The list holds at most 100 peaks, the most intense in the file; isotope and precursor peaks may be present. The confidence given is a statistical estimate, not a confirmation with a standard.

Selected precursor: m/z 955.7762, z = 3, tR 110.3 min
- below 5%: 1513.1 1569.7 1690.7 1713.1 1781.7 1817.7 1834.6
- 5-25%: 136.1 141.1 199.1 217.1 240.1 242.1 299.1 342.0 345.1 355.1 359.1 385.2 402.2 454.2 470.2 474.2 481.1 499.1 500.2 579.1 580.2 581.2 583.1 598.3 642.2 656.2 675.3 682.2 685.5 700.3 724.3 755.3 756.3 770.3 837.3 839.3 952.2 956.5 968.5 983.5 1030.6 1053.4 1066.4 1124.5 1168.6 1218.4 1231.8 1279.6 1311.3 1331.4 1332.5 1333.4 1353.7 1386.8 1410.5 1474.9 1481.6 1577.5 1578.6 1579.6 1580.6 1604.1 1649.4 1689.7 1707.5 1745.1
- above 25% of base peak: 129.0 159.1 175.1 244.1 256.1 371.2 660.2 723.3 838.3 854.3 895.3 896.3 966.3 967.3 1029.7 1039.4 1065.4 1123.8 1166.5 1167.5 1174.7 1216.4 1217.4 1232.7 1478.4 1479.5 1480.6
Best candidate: GTDQDTGIQLEKVFDYSEYW(+15.99)EVAR, weak, 45% / anything else, weak, 55%
Peaks accounted for: 175.1 = y1 | 345.1 = y3 | 474.2 = y4 | 1579.6 = y12 | 1707.5 = y13 | 854.3 = y13^2+ | 1039.4 = y16^2+ | 1124.5 = y18^2+ | 1232.7 = y20^2+ | 159.1 = b2 | 402.2 = b4 | 675.3 = b7 | 1689.7 = y13-H2O | 141.1 = b2-H2O | 256.1 = b3-H2O | 385.2 = b4-NH3 | 499.1 = b5-H2O | 770.3 = b8-H2O | 136.1 = immonium Y | 1580.6 = y12 M+1 | 1690.7 = y13-H2O M+1

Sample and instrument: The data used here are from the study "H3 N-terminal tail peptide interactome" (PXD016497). The origin of the sample is Xenopus laevis. Recorded for this sample: material: egg extract; extract: biotinylated H3.3 N-terminal tail peptide pull-down, streptavidin beads. The peptides come from proteins digested with trypsin. The fragmentation method was HCD, and the measurements were made on Orbitrap Fusion. Expect fragment mass errors of up to 0.5 m/z.